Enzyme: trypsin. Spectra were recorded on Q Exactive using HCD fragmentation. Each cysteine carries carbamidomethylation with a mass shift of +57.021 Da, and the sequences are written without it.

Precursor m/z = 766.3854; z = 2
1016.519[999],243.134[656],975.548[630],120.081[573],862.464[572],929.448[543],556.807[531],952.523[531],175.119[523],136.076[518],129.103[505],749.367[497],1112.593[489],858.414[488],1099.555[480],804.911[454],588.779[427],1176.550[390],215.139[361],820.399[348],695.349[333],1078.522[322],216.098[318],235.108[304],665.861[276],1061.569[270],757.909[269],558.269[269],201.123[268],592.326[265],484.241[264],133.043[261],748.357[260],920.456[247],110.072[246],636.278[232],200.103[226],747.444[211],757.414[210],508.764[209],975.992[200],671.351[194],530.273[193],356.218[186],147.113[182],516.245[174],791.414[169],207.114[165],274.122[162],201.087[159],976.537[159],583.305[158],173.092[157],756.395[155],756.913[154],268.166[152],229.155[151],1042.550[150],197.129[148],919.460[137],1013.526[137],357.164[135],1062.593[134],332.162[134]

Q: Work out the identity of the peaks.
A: 175.12 = y1, 636.28 = y5, 749.37 = y6, 820.40 = y7, 919.46 = y8, 1016.52 = y9, 508.76 = y9++, 1176.55 = y10, 588.78 = y10++, 243.13 = b2, 356.22 = b3, 516.25 = b4, 952.52 = y9-CH4SO, 215.14 = a2, 268.17 = internal-PVA, 133.04 = imm(C(cam))

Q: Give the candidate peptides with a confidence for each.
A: ELICPVAIEQGM(ox)R - 99%

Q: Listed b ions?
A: b2, b3 and b4.

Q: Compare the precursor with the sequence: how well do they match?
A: Error +1.8 ppm vs. calculated m/z 766.3840.

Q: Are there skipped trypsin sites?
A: None present.

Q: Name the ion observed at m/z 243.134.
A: At m/z 243.134 the ion is b2, which denotes the first 2 residues (EL), charge 1+.